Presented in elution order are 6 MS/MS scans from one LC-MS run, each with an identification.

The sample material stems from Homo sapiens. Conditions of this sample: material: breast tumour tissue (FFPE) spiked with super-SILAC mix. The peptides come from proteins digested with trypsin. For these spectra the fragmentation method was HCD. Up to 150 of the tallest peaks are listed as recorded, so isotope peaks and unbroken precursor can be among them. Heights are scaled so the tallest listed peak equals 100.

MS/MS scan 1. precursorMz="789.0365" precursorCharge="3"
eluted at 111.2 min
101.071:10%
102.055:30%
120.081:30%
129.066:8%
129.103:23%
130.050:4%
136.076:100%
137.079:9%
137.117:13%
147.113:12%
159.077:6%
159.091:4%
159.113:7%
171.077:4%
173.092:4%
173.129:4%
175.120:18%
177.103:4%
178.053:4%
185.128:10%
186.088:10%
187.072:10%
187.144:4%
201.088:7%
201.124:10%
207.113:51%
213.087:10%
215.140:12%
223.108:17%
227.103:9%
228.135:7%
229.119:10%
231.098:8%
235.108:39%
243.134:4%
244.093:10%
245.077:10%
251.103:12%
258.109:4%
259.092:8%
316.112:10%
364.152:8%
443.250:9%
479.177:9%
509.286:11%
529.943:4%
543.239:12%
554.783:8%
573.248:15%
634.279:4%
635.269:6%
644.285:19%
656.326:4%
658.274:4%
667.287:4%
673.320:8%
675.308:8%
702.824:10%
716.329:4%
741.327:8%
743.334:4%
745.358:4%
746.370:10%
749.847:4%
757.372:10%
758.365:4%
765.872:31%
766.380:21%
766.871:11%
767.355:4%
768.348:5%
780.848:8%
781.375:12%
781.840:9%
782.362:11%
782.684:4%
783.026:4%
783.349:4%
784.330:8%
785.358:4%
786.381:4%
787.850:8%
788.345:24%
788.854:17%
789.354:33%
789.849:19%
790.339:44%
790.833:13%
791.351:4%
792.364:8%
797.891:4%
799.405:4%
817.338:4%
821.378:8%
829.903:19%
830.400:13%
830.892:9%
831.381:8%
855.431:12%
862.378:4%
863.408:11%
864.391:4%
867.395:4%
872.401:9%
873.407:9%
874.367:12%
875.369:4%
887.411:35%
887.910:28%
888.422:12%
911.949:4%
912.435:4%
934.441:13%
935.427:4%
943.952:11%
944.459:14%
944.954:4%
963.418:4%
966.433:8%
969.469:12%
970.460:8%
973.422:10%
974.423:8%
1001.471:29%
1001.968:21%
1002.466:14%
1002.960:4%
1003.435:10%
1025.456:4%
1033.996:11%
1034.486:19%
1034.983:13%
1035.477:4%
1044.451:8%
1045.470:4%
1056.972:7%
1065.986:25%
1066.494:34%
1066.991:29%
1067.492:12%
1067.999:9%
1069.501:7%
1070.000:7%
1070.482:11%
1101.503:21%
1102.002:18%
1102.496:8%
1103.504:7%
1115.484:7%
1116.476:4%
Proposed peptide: YAEDLDQPERDVAANM(ox)DQIR
How sure: 0.99
Mods: oxidation on M16
Molecular formula: C97H153N29O38S
Observed mass: 2364.088 Da
Ion assignments:
ion	m/z
imm Q	101.071
imm E	102.055
imm Y	136.076
imm Y isotope	137.079
y1	175.120
a2	207.113
b2	235.108
int. AED	316.112
b3	364.152
b4	479.177
b11-17^2+	658.274
b12^2+	716.329
b13-17^2+	743.334
y13^2+	765.872
y13^2+ isotope	766.380
p-17^3+	783.349
y6	792.364
y7-64	799.405
b7-18	817.338
y14-17^2+	821.378
y14^2+	829.903
y14^2+ isotope	830.400
y7	863.408
y15^2+	887.411
y15^2+ isotope	887.910
y8	934.441
y16-17^2+	935.427
y16^2+	943.952
y16^2+ isotope	944.459
y16^2+ 2nd isotope	944.954
y17-64^2+	969.469
y17^2+	1001.471
y17^2+ isotope	1001.968
y17^2+ 2nd isotope	1002.466
y17^2+ 3rd isotope	1002.960
y18-64^2+	1033.996
y18-18^2+	1056.972
y18^2+	1065.986
y18^2+ isotope	1066.494
y18^2+ 2nd isotope	1066.991
y18^2+ 3rd isotope	1067.492
y19^2+	1101.503
y19^2+ isotope	1102.002
y19^2+ 2nd isotope	1102.496

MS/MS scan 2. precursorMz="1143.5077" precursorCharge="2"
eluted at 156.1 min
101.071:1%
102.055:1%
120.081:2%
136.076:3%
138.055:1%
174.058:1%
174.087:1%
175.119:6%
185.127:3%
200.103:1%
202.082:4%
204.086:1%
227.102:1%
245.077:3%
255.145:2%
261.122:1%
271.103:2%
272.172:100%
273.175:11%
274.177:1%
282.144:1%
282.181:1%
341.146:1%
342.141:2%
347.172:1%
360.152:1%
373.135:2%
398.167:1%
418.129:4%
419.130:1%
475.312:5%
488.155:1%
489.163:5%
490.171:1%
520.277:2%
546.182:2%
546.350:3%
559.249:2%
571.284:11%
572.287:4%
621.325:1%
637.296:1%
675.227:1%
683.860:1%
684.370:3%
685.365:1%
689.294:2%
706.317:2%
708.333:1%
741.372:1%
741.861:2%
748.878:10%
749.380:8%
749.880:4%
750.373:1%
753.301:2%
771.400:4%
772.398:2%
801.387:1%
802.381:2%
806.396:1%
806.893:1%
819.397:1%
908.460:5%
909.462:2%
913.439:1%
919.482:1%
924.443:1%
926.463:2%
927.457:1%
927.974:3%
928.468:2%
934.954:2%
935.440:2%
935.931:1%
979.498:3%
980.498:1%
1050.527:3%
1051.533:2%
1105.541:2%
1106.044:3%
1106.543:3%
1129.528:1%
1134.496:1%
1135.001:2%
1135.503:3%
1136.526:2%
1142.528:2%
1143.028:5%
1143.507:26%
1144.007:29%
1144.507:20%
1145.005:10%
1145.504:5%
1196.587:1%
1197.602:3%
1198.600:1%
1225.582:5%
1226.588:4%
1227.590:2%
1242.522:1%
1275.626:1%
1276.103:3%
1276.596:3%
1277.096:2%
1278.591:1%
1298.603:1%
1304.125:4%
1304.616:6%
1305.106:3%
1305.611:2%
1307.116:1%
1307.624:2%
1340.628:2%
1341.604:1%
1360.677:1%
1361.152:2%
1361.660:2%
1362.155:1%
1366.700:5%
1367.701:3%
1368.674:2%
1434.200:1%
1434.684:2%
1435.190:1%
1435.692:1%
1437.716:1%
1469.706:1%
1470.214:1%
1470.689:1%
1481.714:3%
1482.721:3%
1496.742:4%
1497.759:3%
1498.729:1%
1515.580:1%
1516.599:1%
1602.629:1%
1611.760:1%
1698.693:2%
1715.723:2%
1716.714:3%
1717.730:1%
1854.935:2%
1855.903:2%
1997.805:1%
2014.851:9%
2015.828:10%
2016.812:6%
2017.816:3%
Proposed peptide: (ac)-MEDAGEDPTTFAAHSLPSDPR
How sure: 0.99
Mods: acetylation on the N-terminus
Molecular formula: C96H144N26O37S
Observed mass: 2285.001 Da
Ion assignments:
ion	m/z
imm E	102.055
imm F	120.081
b1	174.058
y1	175.119
int. ED	245.077
y2-17	255.145
y2	272.172
y2 isotope	273.175
y2 2nd isotope	274.177
int. EDAG	373.135
b3	418.129
b3 isotope	419.130
b4	489.163
b5	546.182
y5	571.284
y5 isotope	572.287
b6	675.227
y6	684.370
y14^2+	748.878
y14^2+ isotope	749.380
y14^2+ 2nd isotope	749.880
y7	771.400
y7 isotope	772.398
y15^2+	806.396
y15^2+ isotope	806.893
y8	908.460
y8 isotope	909.462
y18^2+	934.954
y9	979.498
y9 isotope	980.498
y10	1050.527
y10 isotope	1051.533
p-18^2+	1134.496
p-18^2+ isotope	1135.001
p-18^2+ 2nd isotope	1135.503
p^2+	1143.507
p^2+ isotope	1144.007
p^2+ 2nd isotope	1144.507
p^2+ 3rd isotope	1145.005
y11	1197.602
y11 isotope	1198.600
y14	1496.742
b14	1515.580
b15	1602.629
y15	1611.760
b16	1715.723
b16 isotope	1716.714
b16 2nd isotope	1717.730
b19	2014.851

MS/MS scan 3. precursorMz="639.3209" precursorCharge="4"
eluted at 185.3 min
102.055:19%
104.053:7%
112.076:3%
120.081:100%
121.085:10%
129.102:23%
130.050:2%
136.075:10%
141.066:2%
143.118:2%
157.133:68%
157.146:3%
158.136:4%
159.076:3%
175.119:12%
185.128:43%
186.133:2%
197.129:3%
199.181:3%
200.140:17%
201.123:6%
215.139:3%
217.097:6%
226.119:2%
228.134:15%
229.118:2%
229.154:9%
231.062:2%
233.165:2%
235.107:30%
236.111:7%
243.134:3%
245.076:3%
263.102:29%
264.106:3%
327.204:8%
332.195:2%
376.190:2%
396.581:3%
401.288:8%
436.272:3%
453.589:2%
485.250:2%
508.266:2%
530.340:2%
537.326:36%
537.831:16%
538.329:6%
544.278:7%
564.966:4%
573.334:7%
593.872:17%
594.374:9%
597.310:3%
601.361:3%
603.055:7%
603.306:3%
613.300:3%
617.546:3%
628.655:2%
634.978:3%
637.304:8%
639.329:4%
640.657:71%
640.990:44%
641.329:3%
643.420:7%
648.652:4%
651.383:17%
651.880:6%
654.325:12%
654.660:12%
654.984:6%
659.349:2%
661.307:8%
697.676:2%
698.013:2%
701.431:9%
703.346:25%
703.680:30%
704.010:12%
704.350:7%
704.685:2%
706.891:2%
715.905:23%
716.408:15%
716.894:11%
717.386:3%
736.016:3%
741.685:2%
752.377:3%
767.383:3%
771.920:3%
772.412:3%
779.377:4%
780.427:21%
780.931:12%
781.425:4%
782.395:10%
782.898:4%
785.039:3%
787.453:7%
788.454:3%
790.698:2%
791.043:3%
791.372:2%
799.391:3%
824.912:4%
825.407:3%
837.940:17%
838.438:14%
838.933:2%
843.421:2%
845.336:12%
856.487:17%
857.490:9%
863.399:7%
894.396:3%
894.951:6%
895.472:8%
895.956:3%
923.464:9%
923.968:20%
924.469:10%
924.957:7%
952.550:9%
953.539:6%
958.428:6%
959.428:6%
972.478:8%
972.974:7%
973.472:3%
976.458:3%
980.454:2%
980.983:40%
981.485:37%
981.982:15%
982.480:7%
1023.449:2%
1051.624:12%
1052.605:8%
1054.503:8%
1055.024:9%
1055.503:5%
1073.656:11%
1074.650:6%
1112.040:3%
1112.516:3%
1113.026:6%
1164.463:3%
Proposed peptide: ALFDFN(deam)GNDEEDLPFKKGDILR
How sure: 0.90
Also possible: ALFDFNGN(deam)DEEDLPFKKGDILR - 0.10
Too few site-determining ions to place the modification firmly.
Mods: deamidation on N6
Molecular formula: C115H172N28O38
Observed mass: 2553.254 Da
Ion assignments, assuming the first:
ion	m/z
imm E	102.055
imm F	120.081
imm F isotope	121.085
a2	157.133
a2 isotope	158.136
y1	175.119
b2	185.128
b2 isotope	186.133
int. DL-28	201.123
int. DL	229.118
int. FD-28	235.107
int. FD-28 isotope	236.111
int. DE	245.076
int. FD	263.102
int. FD isotope	264.106
b3	332.195
int. LFD	376.190
y3	401.288
y9^2+	537.326
y9^2+ isotope	537.831
y9^2+ 2nd isotope	538.329
y5	573.334
y10^2+	593.872
y10^2+ isotope	594.374
y11^2+	651.383
y11^2+ isotope	651.880
y17^3+	654.325
y17^3+ isotope	654.660
b17^3+	661.307
y6	701.431
y18^3+	703.346
y18^3+ isotope	703.680
y18^3+ 2nd isotope	704.010
y18^3+ 3rd isotope	704.350
y12-18^2+	706.891
y12^2+	715.905
y12^2+ isotope	716.408
y19^3+	741.685
y13-17^2+	771.920
y13^2+	780.427
y13^2+ isotope	780.931
y13^2+ 2nd isotope	781.425
y14^2+	837.940
y14^2+ isotope	838.438
y14^2+ 2nd isotope	838.933
y15^2+	894.951
y16^2+	923.464
y17-17^2+	972.478
y17-17^2+ isotope	972.974
y17-17^2+ 2nd isotope	973.472
y17^2+	980.983
y17^2+ isotope	981.485
y17^2+ 2nd isotope	981.982
y17^2+ 3rd isotope	982.480
y18^2+	1054.503
y9	1073.656
y19^2+	1112.040

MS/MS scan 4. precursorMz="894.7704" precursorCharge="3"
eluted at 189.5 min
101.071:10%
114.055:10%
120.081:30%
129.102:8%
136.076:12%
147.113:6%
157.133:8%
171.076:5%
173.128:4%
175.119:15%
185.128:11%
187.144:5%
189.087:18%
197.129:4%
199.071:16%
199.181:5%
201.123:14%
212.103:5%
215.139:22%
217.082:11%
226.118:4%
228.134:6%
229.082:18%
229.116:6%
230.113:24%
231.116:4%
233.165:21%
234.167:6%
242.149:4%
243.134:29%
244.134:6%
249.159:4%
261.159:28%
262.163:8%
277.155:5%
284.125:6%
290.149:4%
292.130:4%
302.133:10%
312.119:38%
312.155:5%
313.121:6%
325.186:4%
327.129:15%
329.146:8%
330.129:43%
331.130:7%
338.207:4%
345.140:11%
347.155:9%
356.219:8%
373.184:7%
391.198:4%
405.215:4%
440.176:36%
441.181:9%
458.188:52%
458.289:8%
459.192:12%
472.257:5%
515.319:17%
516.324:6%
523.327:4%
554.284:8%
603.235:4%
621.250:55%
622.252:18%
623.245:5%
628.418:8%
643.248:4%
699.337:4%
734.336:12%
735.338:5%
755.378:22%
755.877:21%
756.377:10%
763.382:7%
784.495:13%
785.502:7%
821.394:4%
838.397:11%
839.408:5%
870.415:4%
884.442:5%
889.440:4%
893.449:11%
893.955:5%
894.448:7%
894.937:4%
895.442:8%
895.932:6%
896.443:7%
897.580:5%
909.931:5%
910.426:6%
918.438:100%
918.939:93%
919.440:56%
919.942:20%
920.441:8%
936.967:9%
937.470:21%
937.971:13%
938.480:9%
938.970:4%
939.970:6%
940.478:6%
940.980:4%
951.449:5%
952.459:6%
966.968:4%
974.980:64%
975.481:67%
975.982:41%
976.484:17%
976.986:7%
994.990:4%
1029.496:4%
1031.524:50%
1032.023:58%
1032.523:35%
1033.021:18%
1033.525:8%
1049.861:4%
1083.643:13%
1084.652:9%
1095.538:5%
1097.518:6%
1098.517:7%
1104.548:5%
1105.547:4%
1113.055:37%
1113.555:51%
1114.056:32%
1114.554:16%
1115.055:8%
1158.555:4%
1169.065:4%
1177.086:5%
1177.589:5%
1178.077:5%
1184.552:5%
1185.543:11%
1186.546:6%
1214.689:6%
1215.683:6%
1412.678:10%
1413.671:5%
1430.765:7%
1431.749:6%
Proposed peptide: (ac)-ADTQYILPNDIGVSSLDC(cam)REAFR
How sure: 0.90
Mods: acetylation on the N-terminus and carbamidomethylation on C18
Molecular formula: C115H180N32O40S
Observed mass: 2681.289 Da
Ion assignments:
ion	m/z
imm Q	101.071
b1	114.055
imm F	120.081
imm Y	136.076
int. SL-28	173.128
y1	175.119
int. DT-28	189.087
int. DT-18	199.071
int. SL	201.123
int. PN	212.103
int. DT	217.082
b2	229.082
int. DI	229.116
int. TQ	230.113
int. TQ isotope	231.116
int. YI-28	249.159
int. YI	277.155
int. QY	292.130
a3	302.133
b3-18	312.119
b3-18 isotope	313.121
int. LPN	325.186
int. PND	327.129
b3	330.129
b3 isotope	331.130
int. DTQ	345.140
int. QYI	405.215
b4-18	440.176
b4-18 isotope	441.181
b4	458.188
b4 isotope	459.192
b5-18	603.235
b5	621.250
b5 isotope	622.252
b6	734.336
b6 isotope	735.338
y13^2+	755.378
y13^2+ isotope	755.877
y13^2+ 2nd isotope	756.377
y6	838.397
y6 isotope	839.408
y16-17^2+	909.931
y16-17^2+ isotope	910.426
y16^2+	918.438
y16^2+ isotope	918.939
y16^2+ 2nd isotope	919.440
y16^2+ 3rd isotope	919.942
y17^2+	974.980
y17^2+ isotope	975.481
y17^2+ 2nd isotope	975.982
y17^2+ 3rd isotope	976.484
y18^2+	1031.524
y18^2+ isotope	1032.023
y18^2+ 2nd isotope	1032.523
y18^2+ 3rd isotope	1033.021
y19-17^2+	1104.548
y19^2+	1113.055
y19^2+ isotope	1113.555
y19^2+ 2nd isotope	1114.056
y19^2+ 3rd isotope	1114.554
y20^2+	1177.086
y20^2+ isotope	1177.589

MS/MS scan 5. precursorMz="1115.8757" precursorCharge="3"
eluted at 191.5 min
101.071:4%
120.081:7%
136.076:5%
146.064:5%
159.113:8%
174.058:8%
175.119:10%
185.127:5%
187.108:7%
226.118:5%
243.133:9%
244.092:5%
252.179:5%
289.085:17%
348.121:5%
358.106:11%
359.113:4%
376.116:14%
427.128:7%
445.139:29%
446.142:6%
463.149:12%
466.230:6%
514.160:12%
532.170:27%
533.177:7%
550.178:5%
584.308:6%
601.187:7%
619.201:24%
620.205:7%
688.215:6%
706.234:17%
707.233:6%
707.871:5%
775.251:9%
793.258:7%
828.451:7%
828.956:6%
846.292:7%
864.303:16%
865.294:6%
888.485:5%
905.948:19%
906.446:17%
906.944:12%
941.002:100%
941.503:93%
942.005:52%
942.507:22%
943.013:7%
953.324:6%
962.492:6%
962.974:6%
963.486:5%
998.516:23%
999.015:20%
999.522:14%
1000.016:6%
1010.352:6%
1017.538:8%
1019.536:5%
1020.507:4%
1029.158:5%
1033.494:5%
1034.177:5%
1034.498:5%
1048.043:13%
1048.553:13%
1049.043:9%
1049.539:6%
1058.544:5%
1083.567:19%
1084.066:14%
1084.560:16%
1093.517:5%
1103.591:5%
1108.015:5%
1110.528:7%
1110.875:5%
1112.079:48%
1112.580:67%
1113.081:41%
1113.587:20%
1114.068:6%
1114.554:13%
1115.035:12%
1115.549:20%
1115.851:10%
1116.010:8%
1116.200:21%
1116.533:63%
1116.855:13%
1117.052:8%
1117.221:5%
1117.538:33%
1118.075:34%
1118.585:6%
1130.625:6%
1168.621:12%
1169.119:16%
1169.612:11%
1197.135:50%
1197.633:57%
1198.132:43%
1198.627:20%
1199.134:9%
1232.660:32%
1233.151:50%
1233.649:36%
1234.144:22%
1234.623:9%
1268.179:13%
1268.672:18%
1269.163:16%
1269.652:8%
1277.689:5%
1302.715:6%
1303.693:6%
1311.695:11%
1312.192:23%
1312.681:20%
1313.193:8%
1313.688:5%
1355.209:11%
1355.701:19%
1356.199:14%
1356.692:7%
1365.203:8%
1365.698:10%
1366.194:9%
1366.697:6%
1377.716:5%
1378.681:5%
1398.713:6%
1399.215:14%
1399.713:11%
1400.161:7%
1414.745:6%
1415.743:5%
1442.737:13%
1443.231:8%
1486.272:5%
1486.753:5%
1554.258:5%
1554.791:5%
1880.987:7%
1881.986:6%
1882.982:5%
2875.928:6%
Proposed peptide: (ac)-MDSSSSSSAAGLGAVDPQLQHFIEVETQKQR
How sure: 0.99
Mods: acetylation on the N-terminus
Molecular formula: C140H225N41O52S
Observed mass: 3344.605 Da
Ion assignments:
ion	m/z
imm Q	101.071
imm F	120.081
a1	146.064
b1	174.058
y1	175.119
int. PQ	226.118
int. IE	243.133
b2	289.085
a3	348.121
b3-18	358.106
b3	376.116
b4-18	445.139
b4-18 isotope	446.142
b4	463.149
b5-18	532.170
b5-18 isotope	533.177
b5	550.178
b6-18	619.201
b6-18 isotope	620.205
b7-18	706.234
b7-18 isotope	707.233
y11^2+	707.871
b8-18	793.258
y13^2+	828.451
y13^2+ isotope	828.956
b9-18	864.303
y7	888.485
y15^2+	941.002
y15^2+ isotope	941.503
y15^2+ 2nd isotope	942.005
y15^2+ 3rd isotope	942.507
y16^2+	998.516
y16^2+ isotope	999.015
y16^2+ 2nd isotope	999.522
y16^2+ 3rd isotope	1000.016
b11	1010.352
y8	1017.538
y17^2+	1048.043
y17^2+ isotope	1048.553
y18^2+	1083.567
y18^2+ isotope	1084.066
y18^2+ 2nd isotope	1084.560
y19^2+	1112.079
y19^2+ isotope	1112.580
y19^2+ 2nd isotope	1113.081
y19^2+ 3rd isotope	1113.587
y9	1130.625
y20^2+	1168.621
y20^2+ isotope	1169.119
y20^2+ 2nd isotope	1169.612
y21^2+	1197.135
y21^2+ isotope	1197.633
y21^2+ 2nd isotope	1198.132
y21^2+ 3rd isotope	1198.627
y22^2+	1232.660
y23^2+	1268.179
y23^2+ isotope	1268.672
y10	1277.689
y24^2+	1311.695
y24^2+ isotope	1312.192
y25^2+	1355.209
y25^2+ isotope	1355.701
y25^2+ 2nd isotope	1356.199
y25^2+ 3rd isotope	1356.692
y26^2+	1398.713
y26^2+ isotope	1399.215
y26^2+ 2nd isotope	1399.713
y11	1414.745
y11 isotope	1415.743
y15	1880.987
y15 isotope	1881.986
y15 2nd isotope	1882.982

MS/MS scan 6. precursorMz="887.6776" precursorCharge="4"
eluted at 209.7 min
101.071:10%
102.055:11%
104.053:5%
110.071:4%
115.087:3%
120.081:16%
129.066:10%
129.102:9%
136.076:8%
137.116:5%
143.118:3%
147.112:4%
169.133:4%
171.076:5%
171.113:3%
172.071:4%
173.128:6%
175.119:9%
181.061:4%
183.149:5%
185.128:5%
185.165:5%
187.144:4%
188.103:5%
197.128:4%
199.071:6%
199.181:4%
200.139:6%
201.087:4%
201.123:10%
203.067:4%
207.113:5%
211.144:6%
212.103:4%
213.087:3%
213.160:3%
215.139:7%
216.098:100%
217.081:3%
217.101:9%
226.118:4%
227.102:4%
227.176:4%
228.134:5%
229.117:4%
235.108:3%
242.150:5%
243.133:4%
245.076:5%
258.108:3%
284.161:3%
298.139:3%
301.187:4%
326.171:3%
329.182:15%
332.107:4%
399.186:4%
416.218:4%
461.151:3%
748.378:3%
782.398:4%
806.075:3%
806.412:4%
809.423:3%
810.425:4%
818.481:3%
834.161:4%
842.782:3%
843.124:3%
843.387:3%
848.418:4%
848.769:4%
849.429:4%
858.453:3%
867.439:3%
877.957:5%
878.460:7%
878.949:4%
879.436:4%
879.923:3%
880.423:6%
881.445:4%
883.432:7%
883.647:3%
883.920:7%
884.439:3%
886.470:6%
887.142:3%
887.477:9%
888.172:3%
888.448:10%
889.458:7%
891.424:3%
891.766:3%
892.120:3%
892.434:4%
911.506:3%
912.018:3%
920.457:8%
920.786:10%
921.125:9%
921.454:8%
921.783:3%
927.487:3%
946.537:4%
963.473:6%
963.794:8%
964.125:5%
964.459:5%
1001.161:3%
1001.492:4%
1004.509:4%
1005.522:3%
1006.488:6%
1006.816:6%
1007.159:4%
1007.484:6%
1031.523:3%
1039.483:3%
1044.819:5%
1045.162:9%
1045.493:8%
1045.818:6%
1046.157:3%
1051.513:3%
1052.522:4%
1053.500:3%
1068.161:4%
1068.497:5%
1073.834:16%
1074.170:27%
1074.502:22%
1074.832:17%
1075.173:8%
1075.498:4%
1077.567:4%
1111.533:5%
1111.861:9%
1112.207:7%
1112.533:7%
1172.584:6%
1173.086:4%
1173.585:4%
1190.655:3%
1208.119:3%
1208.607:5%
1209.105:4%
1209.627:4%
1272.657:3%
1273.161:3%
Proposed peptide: TNISDEESEQATEM(ox)LVHNAQNLMQSVKETVR
How sure: 0.99
Mods: oxidation on M14
Molecular formula: C144H239N43O57S2
Observed mass: 3546.681 Da
Ion assignments:
ion	m/z
imm Q	101.071
imm E	102.055
imm M	104.053
imm H	110.071
int. IS-28	173.128
y1	175.119
int. LV-28	185.165
a2	188.103
b2-17	199.071
int. NI-28	200.139
int. IS	201.123
int. SD	203.067
int. LV	213.160
b2	216.098
int. ES	217.081
b2 isotope	217.101
int. NI	228.134
int. DE	245.076
int. EQ	258.108
a3	301.187
b3	329.182
int. SDE	332.107
b4-17	399.186
b4	416.218
int. SDEE	461.151
y19^3+	748.378
y14^2+	809.423
y7	818.481
y22^3+	848.418
y15^2+	877.957
y15^2+ isotope	878.460
p-17^4+	883.432
y24^3+	920.457
y24^3+ isotope	920.786
y24^3+ 2nd isotope	921.125
y24^3+ 3rd isotope	921.454
y16^2+	927.487
y8	946.537
y25^3+	963.473
y26^3+	1006.488
y26^3+ isotope	1006.816
y26^3+ 2nd isotope	1007.159
y27^3+	1044.819
y27^3+ isotope	1045.162
y27^3+ 2nd isotope	1045.493
y28^3+	1073.834
y28^3+ isotope	1074.170
y28^3+ 2nd isotope	1074.502
y28^3+ 3rd isotope	1074.832
y9	1077.567
y29^3+	1111.533
y29^3+ isotope	1111.861
y20^2+	1172.584
y20^2+ isotope	1173.086
y20^2+ 2nd isotope	1173.585
y10	1190.655
y21^2+	1208.119